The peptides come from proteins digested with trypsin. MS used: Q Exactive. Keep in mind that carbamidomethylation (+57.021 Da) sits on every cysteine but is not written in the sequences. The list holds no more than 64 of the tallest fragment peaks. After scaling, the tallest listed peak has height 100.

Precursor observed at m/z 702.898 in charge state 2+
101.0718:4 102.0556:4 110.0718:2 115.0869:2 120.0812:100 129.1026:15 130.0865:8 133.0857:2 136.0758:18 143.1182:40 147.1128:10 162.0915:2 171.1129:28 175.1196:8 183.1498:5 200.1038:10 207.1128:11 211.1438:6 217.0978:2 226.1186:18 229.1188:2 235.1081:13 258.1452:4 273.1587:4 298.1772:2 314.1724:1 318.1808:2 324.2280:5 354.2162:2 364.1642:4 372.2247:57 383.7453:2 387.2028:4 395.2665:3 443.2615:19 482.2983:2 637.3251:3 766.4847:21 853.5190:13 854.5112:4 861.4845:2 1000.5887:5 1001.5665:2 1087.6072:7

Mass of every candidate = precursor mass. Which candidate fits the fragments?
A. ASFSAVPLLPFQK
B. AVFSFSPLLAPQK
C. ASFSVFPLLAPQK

Option B, AVFSFSPLLAPQK.

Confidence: firm, 99%
Fragment matches:
* 147.1128 = y1 +K
* 372.2247 = y3 +PQ
* 443.2615 = y4 +A
* 766.4847 = y7 +PLL
* 383.7453 = y7(2+)
* 853.5190 = y8 +S
* 1000.5887 = y9 +F
* 1087.6072 = y10 +S
* 171.1129 = b2 +AV
* 318.1808 = b3 +F
* 129.1026 = y1-H2O
* 130.0865 = y1-NH3
* 258.1452 = y2-NH3
* 354.2162 = y3-H2O
* 387.2028 = b4-H2O
* 143.1182 = a2
* 183.1498 = internal-PL-CO
* 207.1128 = internal-FS-CO
* 211.1438 = internal-PL
* 217.0978 = internal-FS-H2O
* 226.1186 = internal-PQ
* 235.1081 = internal-FS
* 298.1772 = internal-SPL
* 324.2280 = internal-PLL
* 395.2665 = internal-PLLA
* 101.0718 = Q immonium
* 120.0812 = F immonium